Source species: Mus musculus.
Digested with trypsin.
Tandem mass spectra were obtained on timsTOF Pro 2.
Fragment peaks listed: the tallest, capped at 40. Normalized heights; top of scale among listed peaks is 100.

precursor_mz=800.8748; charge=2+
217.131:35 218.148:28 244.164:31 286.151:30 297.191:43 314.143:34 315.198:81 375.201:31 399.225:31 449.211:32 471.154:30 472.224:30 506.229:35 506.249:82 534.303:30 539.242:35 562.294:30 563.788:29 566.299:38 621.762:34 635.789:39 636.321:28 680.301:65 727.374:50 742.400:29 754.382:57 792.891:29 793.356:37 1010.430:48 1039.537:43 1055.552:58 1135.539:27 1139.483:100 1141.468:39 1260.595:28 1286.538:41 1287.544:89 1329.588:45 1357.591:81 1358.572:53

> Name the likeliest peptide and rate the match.
RWYPEDYEFAPK
Reliability: confident, 99%

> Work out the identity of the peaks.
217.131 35 ?
218.148 28 ?
244.164 31 y2
286.151 30 ?
297.191 43 y3-H2O
314.143 34 ?
315.198 81 y3
375.201 31 ?
399.225 31 ?
449.211 32 ?
471.154 30 ?
472.224 30 ?
506.229 35 ?
506.249 82 b3
534.303 30 ?
539.242 35 y9-H2O++
562.294 30 ?
563.788 29 ?
566.299 38 ?
621.762 34 ?
635.789 39 ?
636.321 28 ?
680.301 65 ?
727.374 50 ?
742.400 29 ?
754.382 57 y6
792.891 29 ?
793.356 37 ?
1010.430 48 b7
1039.537 43 ?
1055.552 58 ?
1135.539 27 ?
1139.483 100 b8
1141.468 39 ?
1260.595 28 ?
1286.538 41 b9
1287.544 89 ?
1329.588 45 a10
1357.591 81 b10
1358.572 53 ?

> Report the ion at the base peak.
For m/z 1139.483, the assignment is b8: the first 8 residues (RWYPEDYE), charge 1+.

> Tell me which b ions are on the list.
b3, b7, b8, b9 and b10.

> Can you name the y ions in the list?
y2, y3 and y6.